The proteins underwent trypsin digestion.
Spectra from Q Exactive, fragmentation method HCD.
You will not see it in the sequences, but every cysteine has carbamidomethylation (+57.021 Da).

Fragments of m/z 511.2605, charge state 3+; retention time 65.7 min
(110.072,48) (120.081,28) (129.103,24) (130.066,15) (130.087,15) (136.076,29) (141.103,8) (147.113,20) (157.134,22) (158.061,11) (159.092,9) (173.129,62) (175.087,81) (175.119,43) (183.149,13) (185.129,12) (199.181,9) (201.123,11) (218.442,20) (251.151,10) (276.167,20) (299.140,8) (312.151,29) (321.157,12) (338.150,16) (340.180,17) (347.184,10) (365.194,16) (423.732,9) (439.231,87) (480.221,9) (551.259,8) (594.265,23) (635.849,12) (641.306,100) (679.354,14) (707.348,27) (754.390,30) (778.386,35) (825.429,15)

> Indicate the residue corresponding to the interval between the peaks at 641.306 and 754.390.
The spacing comes out at 113.084. That corresponds to leucine or isoleucine (L/I), residue mass 113.084.

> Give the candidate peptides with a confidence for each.
NLHGDGIALW[Oxidation]YTR
Match probability: 90%

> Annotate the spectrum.
175.119: y1 | 276.167: y2 | 439.231: y3 | 641.306: y4 | 321.157: y4^2+ | 754.390: y5 | 825.429: y6 | 365.194: b3 | 594.265: b6 | 707.348: b7 | 778.386: b8 | 312.151: y4-H2O^2+ | 347.184: b3-H2O | 679.354: a7 | 157.134: internal-IA-CO | 185.129: internal-IA | 251.151: internal-LH | 110.072: imm H | 136.076: imm Y | 159.092: imm W

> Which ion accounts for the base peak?
The ion y4 accounts for m/z 641.306: the last 4 residues (WYTR), charge 1+.

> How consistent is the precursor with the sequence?
Since the calculated m/z is 511.2599, the error works out to +1.1 ppm.

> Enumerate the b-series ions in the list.
b3, b6, b7 and b8.

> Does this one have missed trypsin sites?
No site was missed.